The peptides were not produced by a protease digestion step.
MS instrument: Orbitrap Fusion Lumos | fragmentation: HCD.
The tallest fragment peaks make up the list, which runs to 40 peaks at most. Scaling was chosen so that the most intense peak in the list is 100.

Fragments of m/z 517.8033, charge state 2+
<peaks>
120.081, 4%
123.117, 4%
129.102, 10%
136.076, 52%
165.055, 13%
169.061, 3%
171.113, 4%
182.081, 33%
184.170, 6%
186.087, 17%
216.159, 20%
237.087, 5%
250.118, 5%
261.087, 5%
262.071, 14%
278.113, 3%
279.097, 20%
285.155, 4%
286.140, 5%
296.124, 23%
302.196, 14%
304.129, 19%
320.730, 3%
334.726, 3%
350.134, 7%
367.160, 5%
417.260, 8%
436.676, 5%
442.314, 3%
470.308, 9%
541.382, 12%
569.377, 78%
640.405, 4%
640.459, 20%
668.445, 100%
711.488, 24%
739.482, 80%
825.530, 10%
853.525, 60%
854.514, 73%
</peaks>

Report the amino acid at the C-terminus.
Tyrosine (Y)

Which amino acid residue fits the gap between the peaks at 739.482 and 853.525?
Here the gap is 114.043, a match for asparagine (N) with its residue mass of 114.043.

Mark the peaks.
y1 +Y (182.081) | y2 +N (296.124) | y3 +A (367.160) | b4 (470.308) | b5 +V (569.377) | b6 +V (668.445) | b6(2+) (334.726) | b7 +A (739.482) | b8 +N (853.525) | y2-H2O (278.113) | y2-NH3 (279.097) | y3-NH3 (350.134) | a4 (442.314) | a5 (541.382) | a7 (711.488) | a8 (825.530) | int(VA) (171.113) | int(AN) (186.087) | int(VAN) (285.155) | imm(Y) (136.076)

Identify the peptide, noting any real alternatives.
1. LRSIVVANY (0.99)

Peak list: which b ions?
b4, b5, b6, b7 and b8.

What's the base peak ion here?
What appears at m/z 668.445 is b6, namely the first 6 residues (LRSIVV), charge 1+.